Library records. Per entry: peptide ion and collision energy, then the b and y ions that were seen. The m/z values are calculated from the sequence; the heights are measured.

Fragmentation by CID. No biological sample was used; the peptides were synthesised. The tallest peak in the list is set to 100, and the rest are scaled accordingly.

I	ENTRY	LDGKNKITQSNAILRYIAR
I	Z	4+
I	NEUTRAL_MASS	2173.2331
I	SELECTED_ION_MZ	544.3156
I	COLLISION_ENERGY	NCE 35
  175.1190|3% "y1"
  180.1237|1% "y3^2+"
  229.1183|6% "b2"
  246.1561|1% "y2"
  257.1571|1% "b7^3+"
  264.5011|1% "y6^3+"
  286.1397|2% "b3"
  290.8396|1% "b8^3+"
  302.1957|2% "y7^3+"
  325.8748|1% "y8^3+"
  328.6899|2% "b6^2+"
  333.5258|2% "b9^3+"
  359.2401|2% "y3"
  385.2320|6% "b7^2+"
  392.8998|2% "y10^3+"
  396.2480|5% "y6^2+"
  400.5508|1% "b11^3+"
  414.2347|2% "b4"
  435.5860|3% "y11^3+"
  452.7900|7% "y7^2+"
  469.2685|5% "y12^3+"
  499.6192|18% "b14^3+"
  499.7851|18% "b9^2+"
  506.9632|5% "y13^3+"
  522.3035|5% "y4"
  528.2776|7% "b5"
  549.6616|2% "y14^3+"
  587.6758|29% "y15^3+"
  588.8460|26% "y10^2+"
  600.3226|5% "b11^2+"
  630.3741|15% "y16^3+"
  643.7021|19% "b17^3+"
  649.3813|100% "y17^3+"
  652.8753|41% "y11^2+"
  656.3726|6% "b6"
  678.4045|4% "y5"
  687.7236|39% "y18^3+"
  692.3832|9% "b13^2+"
  703.3992|54% "y12^2+"
  748.9252|3% "b14^2+"
  759.9412|16% "y13^2+"
  769.4567|4% "b7"
  823.9886|4% "y14^2+"
  870.5043|1% "b8"
  881.0101|4% "y15^2+"
  904.5727|3% "y7"
  908.5074|1% "b16^2+"
  945.0576|1% "y16^2+"
  965.0494|1% "b17^2+"
  973.5684|1% "y17^2+"
  975.6098|1% "y8"
  1031.0818|1% "y18^2+"
  1176.6848|1% "y10"
  1383.7590|1% "b13"

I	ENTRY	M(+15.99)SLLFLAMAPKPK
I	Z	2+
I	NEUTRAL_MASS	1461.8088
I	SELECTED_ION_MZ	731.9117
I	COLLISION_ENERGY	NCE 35
  235.0747|19% "b2"
  244.1656|37% "y2"
  336.1991|4% "y6^2+"
  348.1588|33% "b3"
  372.2605|9% "y3"
  428.2597|9% "y8^2+"
  461.2428|19% "b4"
  469.3133|59% "y4"
  501.7939|6% "y9^2+"
  540.3504|55% "y5"
  558.3359|20% "y10^2+"
  608.3112|23% "b5"
  610.3325|17% "b11^2+"
  614.8779|19% "y11^2+"
  658.3940|47% "y12^2+"
  658.8589|47% "b12^2+"
  671.3909|76% "y6"
  721.3953|32% "b6"
  742.4280|61% "y7"
  792.4324|27% "b7"
  855.5121|80% "y8"
  923.4729|19% "b8"
  994.5100|41% "b9"
  1002.5805|100% "y9"
  1091.5627|5% "b10"
  1115.6646|53% "y10"
  1219.6577|25% "b11"
  1228.7487|9% "y11"
  1315.7806|9% "y12"
  1316.7106|19% "b12"

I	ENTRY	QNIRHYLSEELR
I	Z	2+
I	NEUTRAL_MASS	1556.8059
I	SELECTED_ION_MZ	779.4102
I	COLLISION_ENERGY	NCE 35
  243.1088|3% "b2"
  288.2030|61% "y2"
  356.1928|4% "b3"
  417.2456|19% "y3"
  455.2375|1% "y7^2+"
  463.2538|4% "b7^2+"
  506.7698|1% "b8^2+"
  512.2939|14% "b4"
  523.7669|4% "y8^2+"
  546.2882|8% "y4"
  571.2911|5% "b9^2+"
  633.3203|19% "y5"
  635.8124|13% "b10^2+"
  649.3528|12% "b5"
  658.3595|16% "y10^2+"
  715.3810|33% "y11^2+"
  746.4043|22% "y6"
  812.4162|8% "b6"
  909.4677|24% "y7"
  925.5002|15% "b7"
  1012.5323|2% "b8"
  1046.5265|72% "y8"
  1141.5748|25% "b9"
  1202.6277|1% "y9"
  1270.6174|100% "b10"
  1315.7117|1% "y10"
  1383.7015|29% "b11"

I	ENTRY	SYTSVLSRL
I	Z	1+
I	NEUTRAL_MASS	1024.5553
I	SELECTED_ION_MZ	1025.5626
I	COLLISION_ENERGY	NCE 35
  288.2030|1% "y2"
  352.1503|5% "b3"
  375.2350|5% "y3"
  439.1823|6% "b4"
  488.3191|7% "y4"
  538.2507|8% "b5"
  587.3875|9% "y5"
  651.3348|7% "b6"
  674.4196|12% "y6"
  738.3668|3% "b7"
  775.4672|7% "y7"
  894.4680|100% "b8"
  938.5306|3% "y8"

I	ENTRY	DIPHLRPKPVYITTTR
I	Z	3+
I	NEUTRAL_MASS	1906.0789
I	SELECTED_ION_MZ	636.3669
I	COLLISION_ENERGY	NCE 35
  189.1108|1% "y3^2+"
  229.1183|2% "b2"
  232.1186|1% "b4^2+"
  276.1666|1% "y2"
  296.1767|1% "y5^2+"
  326.1711|1% "b3"
  366.7112|1% "b6^2+"
  377.2143|3% "y3"
  415.2376|1% "b7^2+"
  427.2425|1% "y7^2+"
  463.2299|12% "b4"
  475.7689|9% "y8^2+"
  478.2620|10% "y4"
  479.2851|6% "b8^2+"
  527.8115|28% "b9^2+"
  539.8164|2% "y9^2+"
  576.3140|3% "b5"
  577.3456|5% "b10^2+"
  588.3428|3% "y10^2+"
  591.3461|11% "y5"
  666.3933|5% "y11^2+"
  715.4194|5% "b12^2+"
  722.9354|22% "y12^2+"
  732.4152|4% "b6"
  754.4094|21% "y6"
  791.4648|18% "y13^2+"
  816.4670|1% "b14^2+"
  829.4679|1% "b7"
  839.9912|100% "y14^2+"
  853.4778|3% "y7"
  866.9908|3% "b15^2+"
  896.5333|1% "y15^2+"
  950.5306|8% "y8"
  957.5629|6% "b8"
  1054.6156|1% "b9"
  1078.6255|1% "y9"
  1153.6841|1% "b10"
  1175.6783|1% "y10"
  1316.7473|1% "b11"
  1331.7794|1% "y11"
  1429.8314|1% "b12"

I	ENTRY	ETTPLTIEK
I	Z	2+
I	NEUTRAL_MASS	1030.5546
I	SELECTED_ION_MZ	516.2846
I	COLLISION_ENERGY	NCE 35
  147.1128|1% "y1"
  231.0975|3% "b2"
  276.1554|17% "y2"
  302.1892|1% "y5^2+"
  332.1452|2% "b3"
  350.7156|89% "y6^2+"
  389.2395|28% "y3"
  401.2395|20% "y7^2+"
  429.1980|1% "b4"
  451.7633|1% "y8^2+"
  490.2871|50% "y4"
  542.2820|1% "b5"
  603.3712|7% "y5"
  643.3297|1% "b6"
  700.4240|100% "y6"
  756.4138|1% "b7"
  801.4716|14% "y7"
  885.4564|1% "b8"
  902.5193|1% "y8"

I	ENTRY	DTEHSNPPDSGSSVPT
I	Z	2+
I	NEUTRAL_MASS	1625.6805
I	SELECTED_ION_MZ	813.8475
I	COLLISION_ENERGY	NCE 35
  316.1867|1% "y3"
  346.1245|1% "b3"
  403.2187|1% "y4"
  483.1834|1% "b4"
  490.2508|1% "y5"
  547.2722|1% "y6"
  569.2258|1% "b11^2+"
  570.2155|1% "b5"
  612.7418|1% "b12^2+"
  634.3043|1% "y7"
  641.2889|1% "y13^2+"
  656.2578|1% "b13^2+"
  684.2584|20% "b6"
  705.7921|30% "b14^2+"
  705.8102|30% "y14^2+"
  749.3312|1% "y8"
  754.3184|3% "b15^2+"
  756.3340|1% "y15^2+"
  781.3111|2% "b7"
  846.3840|2% "y9"
  878.3639|1% "b8"
  943.4367|20% "y10"
  993.3908|3% "b9"
  1057.4796|1% "y11"
  1080.4229|3% "b10"
  1137.4443|1% "b11"
  1144.5117|1% "y12"
  1224.4763|2% "b12"
  1281.5706|1% "y13"
  1311.5084|3% "b13"
  1410.5768|100% "b14"
  1410.6132|100% "y14"

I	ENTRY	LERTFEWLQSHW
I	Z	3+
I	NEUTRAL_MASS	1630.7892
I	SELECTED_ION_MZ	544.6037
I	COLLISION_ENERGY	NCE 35
  171.5817|1% "y2^2+"
  200.1212|1% "b3^2+"
  205.0972|5% "y1"
  215.0977|2% "y3^2+"
  243.1339|3% "b2"
  250.6450|1% "b4^2+"
  335.6690|17% "y5^2+"
  342.1561|18% "y2"
  399.2350|4% "b3"
  429.1881|79% "y3"
  493.2299|2% "y7^2+"
  500.2827|3% "b4"
  538.2822|1% "b8^2+"
  557.2466|100% "y4"
  566.7642|1% "y8^2+"
  602.3115|20% "b9^2+"
  617.2880|1% "y9^2+"
  645.8275|3% "b10^2+"
  647.3511|9% "b5"
  670.3307|47% "y5"
  714.3569|32% "b11^2+"
  759.8599|4% "y11^2+"
  776.3937|38% "b6"
  856.4100|18% "y6"
  962.4730|30% "b7"
  985.4526|1% "y7"
  1075.5571|6% "b8"
  1132.5210|1% "y8"
  1203.6157|1% "b9"
  1290.6477|1% "b10"

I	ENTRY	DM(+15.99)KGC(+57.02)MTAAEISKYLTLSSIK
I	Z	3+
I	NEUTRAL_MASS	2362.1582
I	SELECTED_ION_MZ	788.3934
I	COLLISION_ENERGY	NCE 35
  260.1969|2% "y2"
  263.0696|2% "b2"
  274.1761|1% "y5^2+"
  347.2289|2% "y3"
  370.1322|1% "b6^2+"
  381.2420|2% "y7^2+"
  391.1646|2% "b3"
  420.6561|1% "b7^2+"
  434.2609|7% "y4"
  448.1860|1% "b4"
  456.1746|3% "b8^2+"
  491.6932|2% "b9^2+"
  526.8212|3% "y9^2+"
  547.3450|7% "y5"
  556.2145|5% "b10^2+"
  570.3372|8% "y10^2+"
  608.2167|4% "b5"
  612.7565|3% "b11^2+"
  626.8792|5% "y11^2+"
  648.3926|15% "y6"
  656.2725|5% "b12^2+"
  691.4005|7% "y12^2+"
  720.3200|8% "b13^2+"
  726.9191|5% "y13^2+"
  739.2572|10% "b6"
  761.4767|58% "y7"
  762.4376|21% "y14^2+"
  801.8517|5% "b14^2+"
  812.9614|7% "y15^2+"
  840.3049|7% "b7"
  858.3937|6% "b15^2+"
  878.4817|17% "y16^2+"
  908.9175|5% "b16^2+"
  911.3420|8% "b8"
  924.5400|46% "y8"
  958.4970|20% "y17^2+"
  965.4596|6% "b17^2+"
  982.3791|6% "b9"
  987.0078|100% "y18^2+"
  1008.9756|9% "b18^2+"
  1051.0552|36% "y19^2+"
  1052.4916|14% "b19^2+"
  1052.6350|14% "y9"
  1109.0337|6% "b20^2+"
  1111.4216|7% "b10"
  1124.5729|1% "y20^2+"
  1139.6670|18% "y10"
  1224.5057|5% "b11"
  1252.7511|5% "y11"
  1311.5377|4% "b12"
  1381.7937|2% "y12"
  1439.6327|1% "b13"
  1452.8308|1% "y13"
  1523.8679|1% "y14"
  1624.9156|1% "y15"

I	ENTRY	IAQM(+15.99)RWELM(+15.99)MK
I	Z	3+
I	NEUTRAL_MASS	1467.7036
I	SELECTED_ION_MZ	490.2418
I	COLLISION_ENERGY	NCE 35
  147.1128|1% "y1"
  185.1284|8% "b2"
  213.0980|1% "y3^2+"
  269.6400|1% "y4^2+"
  278.1533|1% "y2"
  308.6654|1% "b5^2+"
  313.1870|2% "b3"
  334.1613|1% "y5^2+"
  425.1887|1% "y3"
  427.2010|1% "y6^2+"
  460.2224|1% "b4"
  466.2263|2% "b7^2+"
  505.2515|1% "y7^2+"
  538.2728|2% "y4"
  578.7692|20% "y8^2+"
  596.2861|1% "b9^2+"
  616.3235|1% "b5"
  642.7985|100% "y9^2+"
  667.3154|1% "y5"
  678.3171|59% "y10^2+"
  802.4028|1% "b6"
  853.3947|1% "y6"
  931.4454|1% "b7"
  1009.4958|1% "y7"
  1044.5295|1% "b8"
  1156.5311|1% "y8"

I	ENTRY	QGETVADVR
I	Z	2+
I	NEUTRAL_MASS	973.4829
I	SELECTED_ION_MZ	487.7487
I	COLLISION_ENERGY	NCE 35
  175.1190|5% "y1"
  186.0873|2% "b2"
  274.1874|20% "y2"
  280.1635|1% "y5^2+"
  315.1299|6% "b3"
  330.6874|2% "y6^2+"
  389.2143|19% "y3"
  395.2087|3% "y7^2+"
  416.1776|4% "b4"
  423.7194|2% "y8^2+"
  460.2514|100% "y4"
  515.2460|4% "b5"
  559.3198|15% "y5"
  586.2831|2% "b6"
  660.3675|15% "y6"
  701.3101|6% "b7"
  789.4101|7% "y7"
  800.3785|2% "b8"
  846.4316|2% "y8"